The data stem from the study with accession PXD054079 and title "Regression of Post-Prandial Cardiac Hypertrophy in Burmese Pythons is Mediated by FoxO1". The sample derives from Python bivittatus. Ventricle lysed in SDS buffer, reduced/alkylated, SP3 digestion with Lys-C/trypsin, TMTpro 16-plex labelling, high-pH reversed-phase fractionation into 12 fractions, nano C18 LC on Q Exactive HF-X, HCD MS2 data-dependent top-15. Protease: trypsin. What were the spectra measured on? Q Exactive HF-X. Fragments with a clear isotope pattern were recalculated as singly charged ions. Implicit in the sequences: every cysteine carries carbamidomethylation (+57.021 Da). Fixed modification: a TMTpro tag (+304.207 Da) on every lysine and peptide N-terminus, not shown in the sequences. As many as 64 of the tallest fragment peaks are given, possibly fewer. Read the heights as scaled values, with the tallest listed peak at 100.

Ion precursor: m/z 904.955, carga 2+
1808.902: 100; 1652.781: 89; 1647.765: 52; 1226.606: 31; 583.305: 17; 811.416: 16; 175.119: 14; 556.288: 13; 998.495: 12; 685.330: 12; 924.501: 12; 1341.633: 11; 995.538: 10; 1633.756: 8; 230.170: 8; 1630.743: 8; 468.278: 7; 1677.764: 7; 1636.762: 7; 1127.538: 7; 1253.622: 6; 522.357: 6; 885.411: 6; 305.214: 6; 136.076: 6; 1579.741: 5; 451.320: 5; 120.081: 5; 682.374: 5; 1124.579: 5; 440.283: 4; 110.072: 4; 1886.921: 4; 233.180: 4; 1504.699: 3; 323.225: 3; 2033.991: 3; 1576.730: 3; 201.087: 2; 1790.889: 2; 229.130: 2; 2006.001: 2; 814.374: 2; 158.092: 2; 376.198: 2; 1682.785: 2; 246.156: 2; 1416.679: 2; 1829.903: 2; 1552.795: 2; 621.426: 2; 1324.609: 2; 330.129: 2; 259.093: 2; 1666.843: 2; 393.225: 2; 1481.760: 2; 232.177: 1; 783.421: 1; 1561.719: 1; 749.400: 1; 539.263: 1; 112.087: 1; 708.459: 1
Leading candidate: YDVEIAEEYFAR
Conf.: 0.99
Molecular formula: C77[13C]7H122N16[15N]2O26
Calculated mass: 1807.8953 Da
Explained intensity: 57%
Neutral mass: 1807.895 Da
Order taken from the database: none
Ions assigned:
1808.902: 100 "precursor"; 1652.781: 89 "?"; 1647.765: 52 "?"; 1226.606: 31 "y10"; 583.305: 17 "b2"; 811.416: 16 "b4"; 175.119: 14 "y1"; 556.288: 13 "y4"; 998.495: 12 "y8"; 685.330: 12 "y5"; 924.501: 12 "b5"; 1341.633: 11 "y11"; 995.538: 10 "b6"; 1633.756: 8 "?"; 230.170: 8 "?"; 1630.743: 8 "?"; 468.278: 7 "b1"; 1677.764: 7 "?"; 1636.762: 7 "?"; 1127.538: 7 "y9"; 1253.622: 6 "b8"; 522.357: 6 "?"; 885.411: 6 "y7"; 305.214: 6 "whole tag"; 136.076: 6 "immonium Y"; 1579.741: 5 "?"; 451.320: 5 "?"; 120.081: 5 "immonium F"; 682.374: 5 "b3"; 1124.579: 5 "b7"; 440.283: 4 "a1"; 110.072: 4 "?"; 1886.921: 4 "?"; 233.180: 4 "?"; 1504.699: 3 "?"; 323.225: 3 "?"; 2033.991: 3 "?"; 1576.730: 3 "?"; 201.087: 2 "?"; 1790.889: 2 "?"; 229.130: 2 "y2-NH3"; 2006.001: 2 "?"; 814.374: 2 "y6"; 158.092: 2 "y1-NH3"; 376.198: 2 "y3-NH3"; 1682.785: 2 "?"; 246.156: 2 "y2"; 1416.679: 2 "b9"; 1829.903: 2 "?"; 1552.795: 2 "?"; 621.426: 2 "?"; 1324.609: 2 "y11-NH3"; 330.129: 2 "internal AEE"; 259.093: 2 "?"; 1666.843: 2 "?"; 393.225: 2 "y3"; 1481.760: 2 "?"; 232.177: 1 "?"; 783.421: 1 "a4"; 1561.719: 1 "?"; 749.400: 1 "?"; 539.263: 1 "y4-NH3"; 112.087: 1 "immonium R-NH3"; 708.459: 1 "?"